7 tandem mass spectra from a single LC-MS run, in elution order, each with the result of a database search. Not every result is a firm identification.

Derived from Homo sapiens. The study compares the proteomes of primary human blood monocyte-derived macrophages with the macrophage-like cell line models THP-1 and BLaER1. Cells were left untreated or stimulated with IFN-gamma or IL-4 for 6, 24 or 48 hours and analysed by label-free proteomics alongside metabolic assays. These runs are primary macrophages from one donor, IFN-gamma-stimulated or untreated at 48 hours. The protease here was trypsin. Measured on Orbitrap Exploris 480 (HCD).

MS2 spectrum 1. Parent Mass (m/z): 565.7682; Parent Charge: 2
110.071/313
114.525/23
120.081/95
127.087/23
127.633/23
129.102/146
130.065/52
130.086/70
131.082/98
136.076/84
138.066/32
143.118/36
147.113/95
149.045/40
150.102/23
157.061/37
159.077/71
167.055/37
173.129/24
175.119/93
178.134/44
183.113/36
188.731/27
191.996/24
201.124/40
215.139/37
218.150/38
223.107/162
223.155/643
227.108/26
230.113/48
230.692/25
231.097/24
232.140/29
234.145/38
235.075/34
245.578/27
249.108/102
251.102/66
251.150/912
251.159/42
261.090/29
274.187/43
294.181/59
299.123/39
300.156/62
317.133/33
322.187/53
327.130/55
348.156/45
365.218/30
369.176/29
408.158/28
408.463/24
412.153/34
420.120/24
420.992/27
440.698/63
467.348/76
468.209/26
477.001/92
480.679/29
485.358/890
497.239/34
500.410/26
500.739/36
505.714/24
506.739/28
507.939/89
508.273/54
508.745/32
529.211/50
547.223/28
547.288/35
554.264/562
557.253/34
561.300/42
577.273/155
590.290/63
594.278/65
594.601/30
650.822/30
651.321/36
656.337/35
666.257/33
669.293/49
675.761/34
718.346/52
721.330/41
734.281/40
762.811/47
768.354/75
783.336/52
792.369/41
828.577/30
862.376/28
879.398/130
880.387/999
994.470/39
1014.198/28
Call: HLPNDPM[Dioxidation]FK
Confidence: 0.90
Modified residues: dioxidation on M7
Precursor mass error: -0.7 ppm
Cleavages seen: 7 of 8
Fragment ions: 110.071 -> immonium H; 120.081 -> immonium F; 129.102 -> y1-H2O; 130.086 -> y1-NH3; 147.113 -> y1; 223.155 -> a2; 251.150 -> b2; 261.090 -> int PM[Dioxidation]; 294.181 -> y2; 327.130 -> int PND; 408.158 -> int PM[Dioxidation]F; 440.698 -> y7(2+); 497.239 -> y8(2+); 554.264 -> y4; 557.253 -> prec-NH3(2+); 577.273 -> b5; 669.293 -> y5; 734.281 -> int PNDPM[Dioxidation]F; 783.336 -> y6; 862.376 -> y7-H2O; 880.387 -> y7

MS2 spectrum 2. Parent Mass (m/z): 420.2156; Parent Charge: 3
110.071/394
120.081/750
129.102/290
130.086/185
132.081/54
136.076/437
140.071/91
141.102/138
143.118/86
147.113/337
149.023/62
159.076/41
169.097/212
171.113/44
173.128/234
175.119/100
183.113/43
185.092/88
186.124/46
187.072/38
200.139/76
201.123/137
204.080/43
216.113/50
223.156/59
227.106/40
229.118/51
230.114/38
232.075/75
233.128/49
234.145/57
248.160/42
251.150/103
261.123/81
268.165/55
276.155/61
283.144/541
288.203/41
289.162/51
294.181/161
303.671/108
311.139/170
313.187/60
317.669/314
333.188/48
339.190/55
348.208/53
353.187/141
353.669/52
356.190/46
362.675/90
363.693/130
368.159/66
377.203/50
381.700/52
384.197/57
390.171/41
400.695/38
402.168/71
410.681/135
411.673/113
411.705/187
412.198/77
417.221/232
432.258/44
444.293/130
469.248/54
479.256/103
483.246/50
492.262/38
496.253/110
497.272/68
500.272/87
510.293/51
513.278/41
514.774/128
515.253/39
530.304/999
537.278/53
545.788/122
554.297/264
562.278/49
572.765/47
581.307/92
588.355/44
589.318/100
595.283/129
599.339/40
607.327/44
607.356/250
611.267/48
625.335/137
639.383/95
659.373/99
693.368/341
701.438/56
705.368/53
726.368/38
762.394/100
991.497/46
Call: ETADFK[Carbamidomethyl]VYTK
Confidence: 0.75
Fragment ions: 120.081 -> immonium F; 129.102 -> y1-H2O; 130.086 -> y1-NH3; 136.076 -> immonium Y; 147.113 -> y1; 248.160 -> y2; 348.208 -> y5(2+); 377.203 -> y9(3+); 479.256 -> y7(2+); 510.293 -> y4; 514.774 -> y8(2+)

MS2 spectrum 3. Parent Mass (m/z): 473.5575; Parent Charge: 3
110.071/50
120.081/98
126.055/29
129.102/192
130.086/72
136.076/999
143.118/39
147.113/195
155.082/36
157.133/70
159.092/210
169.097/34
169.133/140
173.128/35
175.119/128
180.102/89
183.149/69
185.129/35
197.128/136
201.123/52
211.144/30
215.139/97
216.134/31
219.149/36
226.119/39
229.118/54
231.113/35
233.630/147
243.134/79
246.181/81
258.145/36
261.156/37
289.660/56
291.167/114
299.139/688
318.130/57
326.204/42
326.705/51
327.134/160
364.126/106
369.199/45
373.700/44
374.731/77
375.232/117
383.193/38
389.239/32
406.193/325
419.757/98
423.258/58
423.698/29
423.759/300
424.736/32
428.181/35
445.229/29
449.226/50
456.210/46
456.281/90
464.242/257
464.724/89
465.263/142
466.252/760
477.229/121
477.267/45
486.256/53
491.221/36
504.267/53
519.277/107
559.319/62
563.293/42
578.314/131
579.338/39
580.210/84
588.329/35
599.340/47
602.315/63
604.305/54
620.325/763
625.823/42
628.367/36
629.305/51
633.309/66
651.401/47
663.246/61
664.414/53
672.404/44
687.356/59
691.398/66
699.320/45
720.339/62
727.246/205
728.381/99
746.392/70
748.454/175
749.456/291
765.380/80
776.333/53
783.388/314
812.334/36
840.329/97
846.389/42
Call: LMDM[Dioxidation]GM[Oxidation]LLPGHR
Confidence: 0.25
Runners-up: LM[Dioxidation]DMGM[Oxidation]LLPGHR (0.10)
Fragment ions for the first candidate: 110.071 -> immonium H; 175.119 -> y1; 233.630 -> y4(2+); 369.199 -> y3; 449.226 -> y4-NH3; 466.252 -> y4; 579.338 -> y5; 580.210 -> b5; 663.246 -> b6-CH4SO; 727.246 -> b6; 776.333 -> b7-CH4SO; 812.334 -> a7; 840.329 -> b7

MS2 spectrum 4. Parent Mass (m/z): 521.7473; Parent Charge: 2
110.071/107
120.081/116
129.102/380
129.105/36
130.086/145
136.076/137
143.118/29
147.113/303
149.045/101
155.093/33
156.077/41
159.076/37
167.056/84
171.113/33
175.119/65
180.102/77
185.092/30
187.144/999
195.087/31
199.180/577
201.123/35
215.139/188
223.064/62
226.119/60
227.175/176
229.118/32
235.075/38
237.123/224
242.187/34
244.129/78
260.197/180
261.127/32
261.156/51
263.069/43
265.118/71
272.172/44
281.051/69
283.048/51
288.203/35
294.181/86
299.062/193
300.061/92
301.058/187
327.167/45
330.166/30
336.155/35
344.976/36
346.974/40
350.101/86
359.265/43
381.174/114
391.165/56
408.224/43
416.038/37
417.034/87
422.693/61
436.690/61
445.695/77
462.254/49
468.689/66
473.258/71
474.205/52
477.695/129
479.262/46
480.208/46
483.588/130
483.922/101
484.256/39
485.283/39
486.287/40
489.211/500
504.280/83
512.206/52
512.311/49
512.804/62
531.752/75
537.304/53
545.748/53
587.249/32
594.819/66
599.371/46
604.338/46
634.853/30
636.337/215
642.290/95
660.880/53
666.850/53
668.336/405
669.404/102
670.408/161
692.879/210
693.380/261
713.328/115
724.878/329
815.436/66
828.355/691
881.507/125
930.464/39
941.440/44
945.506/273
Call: TLDAM[Dioxidation]AFNK
Confidence: 0.90
Modified residues: dioxidation on M5
Precursor mass error: -0.0 ppm
Cleavages seen: 8 of 8
Fragment ions: 120.081 -> immonium F; 129.102 -> y1-H2O; 130.086 -> y1-NH3; 147.113 -> y1; 187.144 -> a2; 215.139 -> b2; 244.129 -> y2-NH3; 261.156 -> y2; 330.166 -> b3; 350.101 -> int DAM[Dioxidation]; 408.224 -> y3; 479.262 -> y4; 642.290 -> y5; 713.328 -> y6; 828.355 -> y7; 941.440 -> y8

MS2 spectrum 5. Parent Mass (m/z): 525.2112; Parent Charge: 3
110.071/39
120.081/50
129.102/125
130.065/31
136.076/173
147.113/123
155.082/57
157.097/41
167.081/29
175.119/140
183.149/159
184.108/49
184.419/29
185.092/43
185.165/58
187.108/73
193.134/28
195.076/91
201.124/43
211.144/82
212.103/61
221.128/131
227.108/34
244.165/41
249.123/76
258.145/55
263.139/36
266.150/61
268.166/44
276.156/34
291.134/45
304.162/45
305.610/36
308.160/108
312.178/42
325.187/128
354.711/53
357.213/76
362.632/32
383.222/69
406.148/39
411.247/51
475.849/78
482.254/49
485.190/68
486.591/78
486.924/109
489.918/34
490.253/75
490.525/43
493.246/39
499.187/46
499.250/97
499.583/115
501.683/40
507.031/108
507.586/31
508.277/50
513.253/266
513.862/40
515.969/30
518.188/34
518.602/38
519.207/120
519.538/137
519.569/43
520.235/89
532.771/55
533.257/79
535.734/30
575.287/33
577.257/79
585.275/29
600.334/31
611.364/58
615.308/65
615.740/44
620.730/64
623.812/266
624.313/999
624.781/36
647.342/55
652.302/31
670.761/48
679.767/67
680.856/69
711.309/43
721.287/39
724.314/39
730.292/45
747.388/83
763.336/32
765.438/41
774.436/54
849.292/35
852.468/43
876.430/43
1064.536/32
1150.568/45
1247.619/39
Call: NTQIDNSWGSEER plus a calcium ion in place of two protons (+37.947 Da), site not determined
Confidence: 0.40
Fragment ions: 175.119 -> y1; 304.162 -> y2; 519.207 -> prec-H2O(3+); 519.538 -> prec-NH3(3+); 520.235 -> y4; 577.257 -> y5; 615.740 -> y10(2+); 670.761 -> y11-H2O(2+); 679.767 -> y11(2+); 721.287 -> y12-H2O(2+); 730.292 -> y12(2+); 763.336 -> y6

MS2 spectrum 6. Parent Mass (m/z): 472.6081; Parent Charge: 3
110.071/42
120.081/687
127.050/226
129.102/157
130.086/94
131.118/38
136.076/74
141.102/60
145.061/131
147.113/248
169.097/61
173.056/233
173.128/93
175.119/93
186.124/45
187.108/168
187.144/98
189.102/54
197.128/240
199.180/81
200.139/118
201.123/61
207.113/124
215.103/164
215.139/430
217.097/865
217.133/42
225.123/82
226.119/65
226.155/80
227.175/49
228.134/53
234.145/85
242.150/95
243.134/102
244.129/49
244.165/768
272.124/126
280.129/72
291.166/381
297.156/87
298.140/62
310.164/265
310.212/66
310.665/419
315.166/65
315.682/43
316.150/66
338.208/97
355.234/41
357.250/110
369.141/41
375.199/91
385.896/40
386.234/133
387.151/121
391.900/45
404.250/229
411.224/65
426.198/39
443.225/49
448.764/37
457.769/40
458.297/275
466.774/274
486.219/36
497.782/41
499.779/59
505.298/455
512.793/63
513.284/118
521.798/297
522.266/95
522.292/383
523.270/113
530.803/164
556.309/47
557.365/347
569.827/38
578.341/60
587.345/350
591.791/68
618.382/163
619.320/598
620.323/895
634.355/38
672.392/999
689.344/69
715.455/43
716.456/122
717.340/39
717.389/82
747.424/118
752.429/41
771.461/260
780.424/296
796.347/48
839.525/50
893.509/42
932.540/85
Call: ELIQK[Carbamidomethyl]ELTIGSK
Confidence: 0.90
Modified residues: carbamidomethylation on K5
Precursor mass error: -0.5 ppm
Cleavages seen: 10 of 11
Fragment ions: 129.102 -> y1-H2O; 130.086 -> y1-NH3; 147.113 -> y1; 215.139 -> a2; 225.123 -> b2-H2O; 234.145 -> y2; 243.134 -> b2; 291.166 -> y3; 338.208 -> b3-H2O; 355.234 -> int LIQ; 391.900 -> y10(3+); 404.250 -> y4; 443.225 -> int QK[Carbamidomethyl]E; 457.769 -> y8-H2O(2+); 466.774 -> y8(2+); 497.782 -> b8-H2O(2+); 505.298 -> y5; 521.798 -> y9-H2O(2+); 522.292 -> y9-NH3(2+); 530.803 -> y9(2+); 556.309 -> int IQK[Carbamidomethyl]E; 578.341 -> y10-H2O(2+); 587.345 -> y10(2+); 618.382 -> y6; 747.424 -> y7; 780.424 -> b6-H2O; 893.509 -> b7-H2O; 932.540 -> y8

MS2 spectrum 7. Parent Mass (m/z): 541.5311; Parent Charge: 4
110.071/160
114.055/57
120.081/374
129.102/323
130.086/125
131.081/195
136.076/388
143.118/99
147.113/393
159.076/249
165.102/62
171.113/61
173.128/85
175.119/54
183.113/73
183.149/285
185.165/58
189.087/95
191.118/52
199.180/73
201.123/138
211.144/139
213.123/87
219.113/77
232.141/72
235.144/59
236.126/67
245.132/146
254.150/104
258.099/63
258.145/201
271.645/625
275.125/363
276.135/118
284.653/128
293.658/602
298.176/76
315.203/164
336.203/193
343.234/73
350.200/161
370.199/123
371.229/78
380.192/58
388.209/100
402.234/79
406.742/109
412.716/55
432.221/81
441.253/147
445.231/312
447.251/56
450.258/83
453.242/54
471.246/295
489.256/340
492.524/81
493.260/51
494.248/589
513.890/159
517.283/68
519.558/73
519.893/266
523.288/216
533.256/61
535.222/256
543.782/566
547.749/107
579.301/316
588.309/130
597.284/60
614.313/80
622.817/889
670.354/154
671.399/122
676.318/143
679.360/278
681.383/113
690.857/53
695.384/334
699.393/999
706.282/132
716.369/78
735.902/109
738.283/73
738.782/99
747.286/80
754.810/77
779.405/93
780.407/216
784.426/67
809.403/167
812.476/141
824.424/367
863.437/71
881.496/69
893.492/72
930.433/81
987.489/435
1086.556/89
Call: HHITPLLSAVYEGH[Oxidation]VSC[Carbamidomethyl]VK
Confidence: 0.65
Fragment ions: 110.071 -> immonium H; 129.102 -> y1-H2O; 130.086 -> y1-NH3; 136.076 -> immonium Y; 147.113 -> y1; 236.126 -> b4-H2O(2+); 245.132 -> b4(2+); 258.145 -> int SAV; 275.125 -> b2; 284.653 -> b5-H2O(2+); 293.658 -> b5(2+); 350.200 -> b6(2+); 370.199 -> b3-H2O; 371.229 -> int LSAV; 388.209 -> b3; 406.742 -> b7(2+); 441.253 -> b8-H2O(2+); 450.258 -> b8(2+); 471.246 -> b4-H2O; 489.256 -> b4; 547.749 -> y9(2+); 597.284 -> y10(2+); 671.399 -> a6; 676.318 -> y12(2+); 681.383 -> b6-H2O; 699.393 -> b6; 812.476 -> b7; 881.496 -> b8-H2O